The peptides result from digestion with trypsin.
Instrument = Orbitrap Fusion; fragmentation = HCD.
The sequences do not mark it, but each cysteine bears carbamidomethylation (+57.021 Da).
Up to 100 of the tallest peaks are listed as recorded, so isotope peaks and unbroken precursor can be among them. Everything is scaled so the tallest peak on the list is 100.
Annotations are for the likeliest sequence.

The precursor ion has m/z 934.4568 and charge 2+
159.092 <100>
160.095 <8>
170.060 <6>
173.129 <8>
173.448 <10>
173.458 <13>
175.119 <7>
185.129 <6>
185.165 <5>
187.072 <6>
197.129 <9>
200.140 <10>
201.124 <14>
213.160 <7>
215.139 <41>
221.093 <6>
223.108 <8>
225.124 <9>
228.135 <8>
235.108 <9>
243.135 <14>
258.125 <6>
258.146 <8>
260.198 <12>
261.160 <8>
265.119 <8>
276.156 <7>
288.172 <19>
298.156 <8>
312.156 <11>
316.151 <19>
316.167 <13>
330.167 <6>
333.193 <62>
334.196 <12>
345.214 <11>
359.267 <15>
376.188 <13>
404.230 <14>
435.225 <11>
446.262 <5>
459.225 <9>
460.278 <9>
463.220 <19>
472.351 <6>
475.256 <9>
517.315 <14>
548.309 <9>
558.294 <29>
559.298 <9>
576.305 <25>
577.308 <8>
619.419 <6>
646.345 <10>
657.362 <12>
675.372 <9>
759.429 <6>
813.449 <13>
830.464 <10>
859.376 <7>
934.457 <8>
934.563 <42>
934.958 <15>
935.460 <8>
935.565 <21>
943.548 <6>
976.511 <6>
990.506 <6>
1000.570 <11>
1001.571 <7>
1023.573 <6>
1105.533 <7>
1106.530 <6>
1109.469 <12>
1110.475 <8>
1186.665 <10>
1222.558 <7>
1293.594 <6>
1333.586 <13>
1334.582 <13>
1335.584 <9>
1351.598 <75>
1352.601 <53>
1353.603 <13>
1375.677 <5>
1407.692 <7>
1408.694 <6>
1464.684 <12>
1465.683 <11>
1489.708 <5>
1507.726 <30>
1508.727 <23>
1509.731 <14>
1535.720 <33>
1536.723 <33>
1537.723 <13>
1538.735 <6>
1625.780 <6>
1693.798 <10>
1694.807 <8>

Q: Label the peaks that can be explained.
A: 159.092 -> imm W; 1351.598 -> b11; 333.193 -> y2; 1352.601 -> b11 isotope; 215.139 -> a2; 1535.720 -> b13; 1536.723 -> b13 isotope; 1507.726 -> a13; 1508.727 -> a13 isotope; 934.958 -> p^2 isotope; 404.230 -> y3; 517.315 -> y4; 243.135 -> b2; 1509.731 -> a13 2nd isotope; 201.124 -> LS internal; 316.167 -> y2-NH3; 1353.603 -> b11 2nd isotope; 1334.582 -> b11-NH3; 1333.586 -> b11-H2O; 1537.723 -> b13 2nd isotope; 1464.684 -> b12; 334.196 -> y2 isotope; 312.156 -> b3-H2O; 1465.683 -> b12 isotope; 200.140 -> NI-CO internal; 1335.584 -> b11-NH3 isotope; 225.124 -> b2-H2O; 160.095 -> imm W isotope; 934.457 -> p^2; 228.135 -> NI internal; 173.129 -> LS-CO internal; 935.460 -> p^2 2nd isotope; 1105.533 -> b9; 1106.530 -> b9 isotope; 1625.780 -> y13; 330.167 -> b3; 185.129 -> LA internal; 258.125 -> AW internal; 990.506 -> b8; 1538.735 -> b13 3rd isotope; 1375.677 -> y11

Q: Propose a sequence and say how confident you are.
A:
1. ELSYNNIRDMDLAWK	very strong
Looks chimeric with: YGNTSSASVGIALGEAIEK (2+, m/z 933.98): 221.093 -> b2; 276.156 -> y2; 460.278 -> y4; 646.345 -> y6; 759.429 -> y7; 830.464 -> y8; 943.548 -> y9; 1000.570 -> y10; 1186.665 -> y12